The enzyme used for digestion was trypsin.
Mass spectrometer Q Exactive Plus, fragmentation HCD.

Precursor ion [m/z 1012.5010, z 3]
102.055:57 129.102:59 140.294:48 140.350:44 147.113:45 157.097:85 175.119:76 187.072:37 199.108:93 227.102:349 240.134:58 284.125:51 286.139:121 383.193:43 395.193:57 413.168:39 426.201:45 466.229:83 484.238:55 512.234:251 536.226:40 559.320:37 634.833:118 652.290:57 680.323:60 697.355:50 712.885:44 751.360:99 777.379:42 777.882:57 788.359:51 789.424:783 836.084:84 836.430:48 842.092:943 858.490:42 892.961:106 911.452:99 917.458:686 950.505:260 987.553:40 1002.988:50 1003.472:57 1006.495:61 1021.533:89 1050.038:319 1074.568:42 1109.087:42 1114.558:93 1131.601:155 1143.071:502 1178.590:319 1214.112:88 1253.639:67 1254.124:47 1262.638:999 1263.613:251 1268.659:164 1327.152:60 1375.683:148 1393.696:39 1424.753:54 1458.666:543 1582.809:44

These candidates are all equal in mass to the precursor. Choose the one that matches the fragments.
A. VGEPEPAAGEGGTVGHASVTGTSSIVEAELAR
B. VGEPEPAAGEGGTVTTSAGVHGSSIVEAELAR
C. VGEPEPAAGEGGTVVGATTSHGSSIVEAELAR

Candidate B. Totals of matched b and y ions: 20 for A, 26 for B and 23 for C.

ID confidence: almost certain, 99%
Interpreted peaks: 102.055 E immonium | 129.102 a2+ | 157.097 b2+ | 175.119 y1+ | 187.072 int GE | 199.108 int EP-CO | 227.102 int EP | 240.134 int PAA | 284.125 int GEP | 286.139 b3+ | 383.193 b4+ | 395.193 int PEPA | 413.168 int GEPE | 426.201 int PAAGE | 466.229 int PEPAA | 484.238 a5+ | 512.234 b5+ | 559.320 y5+ | 634.833 y12++ | 680.323 b7+ | 712.885 y14++ | 751.360 b8+ | 892.961 y18++ | 917.458 y29+++ | 987.553 y9+ | 1006.495 parent-H2O+++ | 1021.533 y21++ | 1050.038 y22++ | 1074.568 y10+ | 1114.558 y23++ | 1131.601 y11+ | 1143.071 y24++ | 1178.590 y25++ | 1214.112 y26++ | 1253.639 y27-H2O++ | 1254.124 y27-NH3++ | 1262.638 y27++ | 1268.659 y12+ | 1327.152 y28++ | 1375.683 y29++ | 1424.753 y14+ | 1582.809 y16+